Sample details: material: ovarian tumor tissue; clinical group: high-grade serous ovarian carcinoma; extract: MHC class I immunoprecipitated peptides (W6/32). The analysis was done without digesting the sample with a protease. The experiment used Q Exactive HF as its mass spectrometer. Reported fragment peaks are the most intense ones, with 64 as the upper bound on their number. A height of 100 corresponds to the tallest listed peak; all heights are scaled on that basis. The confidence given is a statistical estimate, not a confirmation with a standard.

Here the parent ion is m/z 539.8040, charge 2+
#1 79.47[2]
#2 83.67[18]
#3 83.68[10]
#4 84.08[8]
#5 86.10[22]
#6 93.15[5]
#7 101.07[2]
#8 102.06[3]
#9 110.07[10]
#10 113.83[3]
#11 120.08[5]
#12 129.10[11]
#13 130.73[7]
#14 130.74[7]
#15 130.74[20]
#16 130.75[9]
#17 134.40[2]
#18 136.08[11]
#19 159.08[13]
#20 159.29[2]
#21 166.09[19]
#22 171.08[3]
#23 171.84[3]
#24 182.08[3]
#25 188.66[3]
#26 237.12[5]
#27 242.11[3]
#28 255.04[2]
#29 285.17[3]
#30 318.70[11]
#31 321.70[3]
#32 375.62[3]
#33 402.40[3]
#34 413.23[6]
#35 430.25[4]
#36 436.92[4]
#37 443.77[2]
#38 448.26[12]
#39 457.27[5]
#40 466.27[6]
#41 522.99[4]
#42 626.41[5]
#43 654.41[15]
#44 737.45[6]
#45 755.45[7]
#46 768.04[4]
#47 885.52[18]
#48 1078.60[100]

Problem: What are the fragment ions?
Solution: 166.09 y1 +F | 237.12 y2 +A | 285.17 b2 +RQ | 413.23 b3 +Q | 654.41 b5 +KL | 755.45 b6 +T | 457.27 b8^2+ +SA | 318.70 b5-H2O^2+ | 737.45 b6-H2O | 448.26 b8-H2O^2+ | 626.41 a5 | 1078.60 precursor | 84.08 imm. K-NH3 | 86.10 imm. L/I | 101.07 imm. Q | 120.08 imm. F

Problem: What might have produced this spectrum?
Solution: RQQKLTSAF
Conf.: very high
Competing matches: n/a

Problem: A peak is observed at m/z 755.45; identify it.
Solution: The ion observed at m/z 755.45 is b6. It represents the first 6 residues (RQQKLT), charge 1+.

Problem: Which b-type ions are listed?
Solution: b2, b3, b5, b6 and b8.

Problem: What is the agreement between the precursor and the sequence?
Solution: Theory gives m/z 539.8038; the error is then +0.3 ppm.